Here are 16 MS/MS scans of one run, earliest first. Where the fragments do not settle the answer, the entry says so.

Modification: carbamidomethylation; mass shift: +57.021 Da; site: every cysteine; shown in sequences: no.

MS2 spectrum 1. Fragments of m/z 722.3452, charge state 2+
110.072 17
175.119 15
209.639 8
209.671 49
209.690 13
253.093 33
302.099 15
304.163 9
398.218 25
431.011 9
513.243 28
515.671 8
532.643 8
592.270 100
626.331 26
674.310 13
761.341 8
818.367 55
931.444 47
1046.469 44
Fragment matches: 175.119: y1 +R; 304.163: y2 +E; 674.310: y6; 761.341: y7 +S; 818.367: y8 +G; 931.444: y9 +L; 1046.469: y10 +D; 592.270: y11++ +H; 398.218: b3 +FLH; 513.243: b4 +D; 626.331: b5 +L; 253.093: HD internal; 110.072: imm H
Leading candidate: FLHDLGSGPSEER
Chance of being right: 99%
Close rivals: nothing close
PTMs: none
Error: -2.2 ppm
Order not shown by the fragments: F1-L2, G8-E11

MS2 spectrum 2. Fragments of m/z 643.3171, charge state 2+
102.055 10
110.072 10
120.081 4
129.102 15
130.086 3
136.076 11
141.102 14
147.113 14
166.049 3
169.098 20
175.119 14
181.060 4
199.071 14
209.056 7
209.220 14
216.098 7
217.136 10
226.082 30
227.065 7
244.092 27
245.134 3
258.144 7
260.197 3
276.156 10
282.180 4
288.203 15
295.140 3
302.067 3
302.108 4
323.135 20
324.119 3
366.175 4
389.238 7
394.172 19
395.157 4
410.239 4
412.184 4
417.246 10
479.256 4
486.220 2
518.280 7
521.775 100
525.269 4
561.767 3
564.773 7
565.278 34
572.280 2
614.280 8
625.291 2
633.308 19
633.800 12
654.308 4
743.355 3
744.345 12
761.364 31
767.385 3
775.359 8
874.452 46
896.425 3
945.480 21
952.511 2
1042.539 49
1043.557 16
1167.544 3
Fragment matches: 147.113: y1 +K; 276.156: y2 +E; 389.238: y3 +I; 518.280: y4 +E; 633.308: y5 +D; 761.364: y6 +Q; 874.452: y7 +L; 945.480: y8 +A; 1042.539: y9 +P; 521.775: y9++; 244.092: b2 +EN; 412.184: b4 +PA; 525.269: b5 +L; 129.102: y1-H2O; 130.086: y1-NH3; 258.144: y2-H2O; 743.355: y6-H2O; 744.345: y6-NH3; 226.082: b2-H2O; 227.065: b2-NH3; 323.135: b3-H2O; 324.119: b3-NH3; 394.172: b4-H2O; 395.157: b4-NH3; 102.055: a1; 216.098: a2; 141.102: PA-CO internal; 169.098: PA internal; 282.180: PAL internal; 410.239: PALQ internal; 486.220: LQDE internal; 654.308: PALQDE internal
Leading candidate: ENPALQDEIEK
Chance of being right: 99%
Close rivals: nothing close
PTMs: none
Error: -0.1 ppm
Order not shown by the fragments: E1-N2

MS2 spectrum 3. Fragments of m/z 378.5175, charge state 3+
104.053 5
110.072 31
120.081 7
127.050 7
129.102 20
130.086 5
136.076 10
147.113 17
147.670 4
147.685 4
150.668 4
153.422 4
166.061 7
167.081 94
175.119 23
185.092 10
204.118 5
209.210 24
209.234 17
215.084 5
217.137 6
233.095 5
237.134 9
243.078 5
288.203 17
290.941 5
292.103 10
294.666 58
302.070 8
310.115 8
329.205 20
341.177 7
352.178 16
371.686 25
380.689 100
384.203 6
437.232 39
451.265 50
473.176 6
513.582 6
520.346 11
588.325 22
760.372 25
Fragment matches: 175.119: y1 +R; 288.203: y2 +L; 451.265: y3 +Y; 588.325: y4 +H; 294.666: y4++; 352.178: y5++ +D; 760.372: y6 +G; 380.689: y6++; 437.232: y7++ +I; 371.686: y6-H2O++; 243.078: b2-H2O; 233.095: a2; 310.115: GDH internal; 473.176: GDHY internal; 104.053: imm M; 110.072: imm H; 136.076: imm Y
Leading candidate: EMIGDHYLR
Chance of being right: 99%
Close rivals: nothing close
PTMs: none
Error: -2.5 ppm
Order not shown by the fragments: E1-M2

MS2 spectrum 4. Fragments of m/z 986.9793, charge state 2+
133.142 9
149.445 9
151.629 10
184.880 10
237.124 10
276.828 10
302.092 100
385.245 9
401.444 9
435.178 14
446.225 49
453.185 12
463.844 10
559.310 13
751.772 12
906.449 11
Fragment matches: 446.225: y4; 559.310: y5 +L; 453.185: b3 +HWE; 435.178: b3-H2O
Leading candidate: HWEPHSGDQNIILPSDK
Chance of being right: 60%
Close rivals: nothing close

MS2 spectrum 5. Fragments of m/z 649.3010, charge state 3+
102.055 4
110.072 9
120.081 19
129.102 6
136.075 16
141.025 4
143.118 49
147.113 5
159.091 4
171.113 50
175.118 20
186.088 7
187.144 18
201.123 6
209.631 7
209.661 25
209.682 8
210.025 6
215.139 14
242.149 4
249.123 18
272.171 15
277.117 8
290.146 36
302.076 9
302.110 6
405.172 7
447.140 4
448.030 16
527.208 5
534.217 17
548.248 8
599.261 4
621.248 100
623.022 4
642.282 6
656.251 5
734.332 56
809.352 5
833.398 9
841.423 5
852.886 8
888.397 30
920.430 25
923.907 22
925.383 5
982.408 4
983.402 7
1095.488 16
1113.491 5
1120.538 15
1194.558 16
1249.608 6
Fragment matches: 175.118: y1 +R; 290.146: y2 +D; 405.172: y3 +D; 534.217: y4 +E; 621.248: y5 +S; 734.332: y6 +L; 833.398: y7 +V; 920.430: y8 +S; 1120.538: y10 +SL; 1249.608: y11 +E; 809.352: y14++ +CAH; 852.886: y15++ +S; 888.397: y16++ +A; 923.907: y17++ +A; 171.113: b2 +VA; 242.149: b3 +A; 1113.491: b11; 1095.488: b11-H2O; 548.248: b11-H2O++; 1194.558: b12-H2O; 143.118: a2; 201.123: SL internal; 102.055: imm E; 110.072: imm H
Leading candidate: VAASCAHESLSVLSEDDR
Chance of being right: 99%
Close rivals: nothing close
PTMs: only the fixed ones
Error: -1.8 ppm
Order not shown by the fragments: C5-H7, S9-L10

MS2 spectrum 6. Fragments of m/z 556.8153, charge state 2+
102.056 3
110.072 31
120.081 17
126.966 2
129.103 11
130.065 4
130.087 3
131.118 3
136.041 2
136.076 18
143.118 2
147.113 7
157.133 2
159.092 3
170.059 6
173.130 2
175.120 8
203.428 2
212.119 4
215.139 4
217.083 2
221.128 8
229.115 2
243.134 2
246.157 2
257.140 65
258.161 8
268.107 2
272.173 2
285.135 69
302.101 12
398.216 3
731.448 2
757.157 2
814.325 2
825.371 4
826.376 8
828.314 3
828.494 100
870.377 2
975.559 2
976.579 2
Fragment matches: 175.120: y1 +R; 731.448: y7; 828.494: y8 +P; 975.559: y9 +F; 285.135: b2 +HF; 257.140: a2; 215.139: TL internal; 110.072: imm H; 120.081: imm F
Leading candidate: HFPGTLTAIR
Chance of being right: 90%
Close rivals: nothing close
PTMs: none
Error: +2.0 ppm
Order not shown by the fragments: G4-I9

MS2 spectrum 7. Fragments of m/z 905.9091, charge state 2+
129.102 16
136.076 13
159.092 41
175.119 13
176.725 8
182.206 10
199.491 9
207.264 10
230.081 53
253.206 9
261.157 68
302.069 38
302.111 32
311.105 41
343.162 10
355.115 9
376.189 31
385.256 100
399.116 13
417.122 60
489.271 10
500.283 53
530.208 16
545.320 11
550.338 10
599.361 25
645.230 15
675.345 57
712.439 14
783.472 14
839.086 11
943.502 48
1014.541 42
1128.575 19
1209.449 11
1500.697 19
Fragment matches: 175.119: y1 +R; 385.256: y3 +PI; 500.283: y4 +D; 712.439: y6 +IV; 783.472: y7 +A; 943.502: y8 +C; 1014.541: y9 +A; 1128.575: y10 +N; 311.105: b2 +YM[Oxidation]; 136.076: imm Y
Leading candidate: YM[Oxidation]EDQNACAIVDPIR
Chance of being right: 99%
Close rivals: nothing close
PTMs: oxidation on M2
Error: +0.6 ppm
Order not shown by the fragments: Y1-M2, E3-Q5, I10-V11, P13-I14

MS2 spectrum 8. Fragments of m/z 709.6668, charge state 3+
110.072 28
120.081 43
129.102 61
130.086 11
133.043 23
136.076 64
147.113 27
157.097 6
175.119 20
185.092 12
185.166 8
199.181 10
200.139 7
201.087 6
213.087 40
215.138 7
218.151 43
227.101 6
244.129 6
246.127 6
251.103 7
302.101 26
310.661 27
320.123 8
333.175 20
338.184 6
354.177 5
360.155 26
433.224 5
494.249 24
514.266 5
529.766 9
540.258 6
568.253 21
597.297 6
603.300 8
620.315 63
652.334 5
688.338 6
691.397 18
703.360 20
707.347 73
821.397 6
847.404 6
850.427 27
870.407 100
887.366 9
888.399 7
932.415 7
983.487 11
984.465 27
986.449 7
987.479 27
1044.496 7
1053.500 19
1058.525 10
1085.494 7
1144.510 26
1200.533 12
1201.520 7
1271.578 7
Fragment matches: 175.119: y1 +R; 338.184: y2 +Y; 620.315: y5 +PNA; 310.661: y5++; 707.347: y6 +S; 354.177: y6++; 870.407: y7 +Y; 983.487: y8 +I; 984.465: b8; 1144.510: b9 +C; 157.097: SP-CO internal; 185.092: SP internal; 251.103: YS internal; 120.081: imm F; 133.043: imm C(cam); 136.076: imm Y
Leading candidate: KLDYFSTECIYSPNAYR
Chance of being right: 90%
Close rivals: nothing close
PTMs: only the fixed ones
Error: +0.3 ppm
Order not shown by the fragments: K1-E8, P13-A15

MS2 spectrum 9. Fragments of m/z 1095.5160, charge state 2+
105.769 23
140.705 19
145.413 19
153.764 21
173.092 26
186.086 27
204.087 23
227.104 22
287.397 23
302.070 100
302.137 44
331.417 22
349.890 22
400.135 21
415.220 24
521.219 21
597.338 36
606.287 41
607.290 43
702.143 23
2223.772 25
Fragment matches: 597.338: y5; 173.092: b2 +TA; 302.137: b3 +E; 415.220: b4 +L
Leading candidate: TAELQDNAENFASMAHELAK
Chance of being right: 60%
Close rivals: nothing close

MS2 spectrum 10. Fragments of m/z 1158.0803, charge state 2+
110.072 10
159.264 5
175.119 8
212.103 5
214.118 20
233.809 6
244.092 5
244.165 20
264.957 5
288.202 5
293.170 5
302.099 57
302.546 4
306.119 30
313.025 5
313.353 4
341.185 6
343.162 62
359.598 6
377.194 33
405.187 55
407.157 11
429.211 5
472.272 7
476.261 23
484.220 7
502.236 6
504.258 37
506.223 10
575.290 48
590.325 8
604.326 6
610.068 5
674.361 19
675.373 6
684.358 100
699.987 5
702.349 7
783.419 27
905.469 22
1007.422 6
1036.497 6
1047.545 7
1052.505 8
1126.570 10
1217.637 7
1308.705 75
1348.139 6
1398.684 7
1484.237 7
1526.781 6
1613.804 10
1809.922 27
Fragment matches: 244.165: y2 +PK; 472.272: y4 +DL; 684.358: y6 +PD; 783.419: y7 +V; 1308.705: y12; 1526.781: y14 +SM; 1613.804: y15 +S; 1809.922: y17 +PV; 905.469: y17++; 214.118: b2 +VN; 343.162: b3 +E; 506.223: b4 +Y; 702.349: b6 +PV; 244.092: NE internal; 407.157: NEY internal; 502.236: PVSSM internal
Leading candidate: VNEYPVSSMPSDLIVPDDLPK
Chance of being right: 99%
Close rivals: nothing close
PTMs: none
Error: +2.5 ppm
Order not shown by the fragments: V1-N2, P5-V6, S8-M9, P10-I14, P16-D17, D18-L19, P20-K21

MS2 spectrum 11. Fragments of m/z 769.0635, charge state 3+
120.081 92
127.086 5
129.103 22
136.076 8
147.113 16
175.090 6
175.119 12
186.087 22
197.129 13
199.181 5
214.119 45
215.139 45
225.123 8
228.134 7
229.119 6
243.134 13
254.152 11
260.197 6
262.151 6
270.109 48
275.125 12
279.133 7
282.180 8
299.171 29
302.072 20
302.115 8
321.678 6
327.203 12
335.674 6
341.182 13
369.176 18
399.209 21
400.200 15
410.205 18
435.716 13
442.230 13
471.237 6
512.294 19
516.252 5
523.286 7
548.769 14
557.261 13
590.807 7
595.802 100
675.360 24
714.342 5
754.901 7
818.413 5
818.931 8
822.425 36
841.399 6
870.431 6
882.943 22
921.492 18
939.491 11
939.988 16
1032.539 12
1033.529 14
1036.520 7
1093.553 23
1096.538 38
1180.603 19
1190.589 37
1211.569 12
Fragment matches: 147.113: y1 +K; 260.197: y2 +I; 1033.529: y10; 1180.603: y11 +F; 590.807: y11++; 818.413: y15++; 882.943: y16++ +E; 939.491: y17++ +L; 243.134: b2 +EL; 129.103: y1-H2O; 225.123: b2-H2O; 410.205: b4-H2O; 523.286: b5-H2O; 215.139: a2; 299.171: LGQ internal; 120.081: imm F; 939.988: y17++ iso1
Leading candidate: ELGQLEQDLVFGDAGMKDVIK
Chance of being right: 90%
Close rivals: nothing close
PTMs: none
Error: +0.7 ppm
Order not shown by the fragments: E1-L2, G3-Q4, Q7-V10, G12-V19

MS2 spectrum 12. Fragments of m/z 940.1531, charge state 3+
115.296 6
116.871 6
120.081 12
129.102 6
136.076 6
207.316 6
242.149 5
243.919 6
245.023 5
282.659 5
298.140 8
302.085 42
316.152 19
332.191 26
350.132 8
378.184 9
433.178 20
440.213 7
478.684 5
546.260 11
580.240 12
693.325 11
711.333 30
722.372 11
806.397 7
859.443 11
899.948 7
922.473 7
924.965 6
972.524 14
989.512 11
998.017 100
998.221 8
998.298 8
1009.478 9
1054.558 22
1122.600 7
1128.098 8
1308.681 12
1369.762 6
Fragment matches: 332.191: y3 +GQK; 722.372: y6 +YQV; 859.443: y7 +H; 972.524: y8 +L; 1369.762: y12; 899.948: y16++; 998.017: y18++ +PV; 1054.558: y19++ +I; 1128.098: y20++ +F; 316.152: b3 +ISD; 711.333: b6 +FTF; 129.102: y1-H2O; 989.512: y18-NH3++; 298.140: b3-H2O; 546.260: b5-H2O; 693.325: b6-H2O; 806.397: b7-H2O; 242.149: LQ internal; 350.132: SDF internal; 440.213: PVEN internal; 120.081: imm F; 136.076: imm Y
Leading candidate: ISDFTFIPVENGEGLQVLHYQVGQK
Chance of being right: 90%
Close rivals: nothing close
PTMs: none
Error: +1.3 ppm
Protein match: Prolyl 4-hydroxylase 5 (P4H5, Q24JN5)
Order not shown by the fragments: I1-D3, F4-T5, P8-V9, E10-E13, G14-V17, Y20-V22, G23-K25

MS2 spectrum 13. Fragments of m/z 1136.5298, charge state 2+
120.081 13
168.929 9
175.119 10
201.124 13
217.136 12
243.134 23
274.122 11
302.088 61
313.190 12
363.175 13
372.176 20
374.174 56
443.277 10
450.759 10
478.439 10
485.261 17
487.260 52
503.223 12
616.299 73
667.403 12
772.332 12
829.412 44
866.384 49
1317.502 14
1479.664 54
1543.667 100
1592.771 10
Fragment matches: 175.119: y1 +R; 363.175: y3 +MG; 866.384: y8; 1543.667: y14; 772.332: y14++; 374.174: b3 +MIE; 487.260: b4 +L; 616.299: b5 +E; 1479.664: y14-CH4SO; 217.136: a2; 243.134: IE internal; 372.176: ELE internal; 485.261: IELE internal; 120.081: imm F
Leading candidate: MIELEIPTM[Oxidation]AFNPYGGEMGR
Chance of being right: 90%
Close rivals: nothing close
PTMs: oxidation on M9
Error: +3.4 ppm
Order not shown by the fragments: M1-E3, P7-N12, P13-E17, M18-G19

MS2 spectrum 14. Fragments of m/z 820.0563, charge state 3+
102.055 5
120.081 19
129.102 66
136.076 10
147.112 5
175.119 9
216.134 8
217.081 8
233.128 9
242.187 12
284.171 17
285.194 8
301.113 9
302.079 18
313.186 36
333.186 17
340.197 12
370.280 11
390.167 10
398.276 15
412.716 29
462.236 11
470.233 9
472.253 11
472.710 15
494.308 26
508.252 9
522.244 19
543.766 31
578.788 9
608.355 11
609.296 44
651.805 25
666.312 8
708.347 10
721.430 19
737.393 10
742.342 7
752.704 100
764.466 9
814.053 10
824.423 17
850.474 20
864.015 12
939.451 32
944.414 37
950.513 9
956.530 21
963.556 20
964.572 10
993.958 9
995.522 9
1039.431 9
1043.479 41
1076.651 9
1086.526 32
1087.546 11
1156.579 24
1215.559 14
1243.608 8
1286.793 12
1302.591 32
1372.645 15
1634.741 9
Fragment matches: 175.119: y1 +R; 333.186: y3 +SA; 462.236: y4 +E; 609.296: y5 +F; 737.393: y6 +K; 824.423: y7 +S; 412.716: y7++; 939.451: y8 +D; 470.233: y8++; 1086.526: y9 +F; 543.766: y9++; 1215.559: y10 +E; 1302.591: y11 +S; 651.805: y11++; 708.347: y12++ +L; 993.958: y17++; 752.704: y19+++ +LR; 472.253: b4; 944.414: b8; 472.710: b8++; 1043.479: b9 +V; 522.244: b9++; 1156.579: b10 +L; 578.788: b10++; 1243.608: b11 +S; 1372.645: b12 +E; 1634.741: b14 +FD; 814.053: precursor-H2O+++; 216.134: SK internal; 217.081: SE internal; 102.055: imm E; 120.081: imm F
Leading candidate: SDLRPMEDVLSEFDSKFESAR
Chance of being right: 99%
Close rivals: nothing close
PTMs: none
Error: -0.5 ppm
Order not shown by the fragments: S1-D2, L3-R4, P5-D8, S19-A20
Likely interfering peptide: LKGVPYEYLEEDLPNKTPLLLELNPLHK, 4+, precursor 819.70. Ions: 147.112: y1; 242.187: b2; 284.171: y2; 398.276: b4; 494.308: y4; 608.355: y5; 850.474: y7; 963.556: y8; 1076.651: y9

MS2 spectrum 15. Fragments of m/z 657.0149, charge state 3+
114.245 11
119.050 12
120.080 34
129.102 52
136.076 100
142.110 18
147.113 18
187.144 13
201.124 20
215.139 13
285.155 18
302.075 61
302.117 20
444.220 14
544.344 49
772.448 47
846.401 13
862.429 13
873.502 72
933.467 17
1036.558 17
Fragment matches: 147.113: y1 +K; 187.144: y3++ +LL; 544.344: y5 +GN; 772.448: y7 +DL; 873.502: y8 +T; 1036.558: y9 +Y; 862.429: b7; 933.467: b8 +A; 129.102: y1-H2O; 285.155: LGN internal; 136.076: imm Y
Leading candidate: YKDLLDNAYTDLGNLLK
Chance of being right: 90%
Close rivals: nothing close
PTMs: none
Error: +1.2 ppm
Order not shown by the fragments: Y1-N7, D11-L12, G13-N14

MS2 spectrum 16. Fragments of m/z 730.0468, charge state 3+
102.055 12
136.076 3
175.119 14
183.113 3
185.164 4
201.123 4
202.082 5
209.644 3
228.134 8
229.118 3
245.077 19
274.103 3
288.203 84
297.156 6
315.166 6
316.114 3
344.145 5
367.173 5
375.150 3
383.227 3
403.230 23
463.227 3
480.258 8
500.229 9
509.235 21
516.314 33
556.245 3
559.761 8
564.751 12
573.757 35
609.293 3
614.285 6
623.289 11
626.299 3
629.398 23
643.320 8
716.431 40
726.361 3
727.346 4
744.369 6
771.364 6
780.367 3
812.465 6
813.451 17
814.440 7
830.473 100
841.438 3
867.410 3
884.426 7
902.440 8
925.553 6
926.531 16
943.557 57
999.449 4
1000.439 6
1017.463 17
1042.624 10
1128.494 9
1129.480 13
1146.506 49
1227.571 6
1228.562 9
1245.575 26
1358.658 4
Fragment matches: 175.119: y1 +R; 288.203: y2 +I; 403.230: y3 +D; 516.314: y4 +L; 629.398: y5 +L; 716.431: y6 +S; 830.473: y7 +N; 943.557: y8 +I; 1042.624: y9 +V; 367.173: b3 +QTH; 480.258: b4 +L; 643.320: b5 +Y; 744.369: b6 +T; 902.440: b8 +SA; 1017.463: b9 +D; 509.235: b9++; 1146.506: b10 +E; 573.757: b10++; 1245.575: b11 +V; 623.289: b11++; 1358.658: b12 +I; 780.367: b14++ +NS; 812.465: y7-H2O; 813.451: y7-NH3; 925.553: y8-H2O; 926.531: y8-NH3; 463.227: b4-NH3; 626.299: b5-NH3; 726.361: b6-H2O; 727.346: b6-NH3; 884.426: b8-H2O; 999.449: b9-H2O; 1000.439: b9-NH3; 500.229: b9-H2O++; 1128.494: b10-H2O; 1129.480: b10-NH3; 564.751: b10-H2O++; 1227.571: b11-H2O; 614.285: b11-H2O++; 771.364: b14-H2O++; 183.113: SL-H2O internal; 201.123: SL internal; 202.082: NS internal; 228.134: IN internal; 229.118: EV internal; 245.077: DE internal; 274.103: SAD internal; 297.156: INS-H2O internal; 315.166: INS internal; 316.114: ADE internal; 344.145: DEV internal; 375.150: TSAD internal; 102.055: imm E; 136.076: imm Y
Leading candidate: QTHLYTSADEVINSLLDIR
Chance of being right: 99%
Close rivals: nothing close
PTMs: none
Error: +0.6 ppm
Protein match: Bifunctional riboflavin kinase/FMN phosphatase (FHY, Q84MD8)
Order not shown by the fragments: Q1-H3, S7-A8

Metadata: Taxon: Arabidopsis thaliana. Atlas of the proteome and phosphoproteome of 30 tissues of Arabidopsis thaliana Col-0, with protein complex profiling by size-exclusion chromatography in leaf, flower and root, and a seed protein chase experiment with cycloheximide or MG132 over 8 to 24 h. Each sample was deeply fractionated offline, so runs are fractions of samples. The sample: strain: Columbia-0; genotype: wild type. The digestion used trypsin. Fragmentation was carried out by HCD, with Q Exactive HF as the instrument.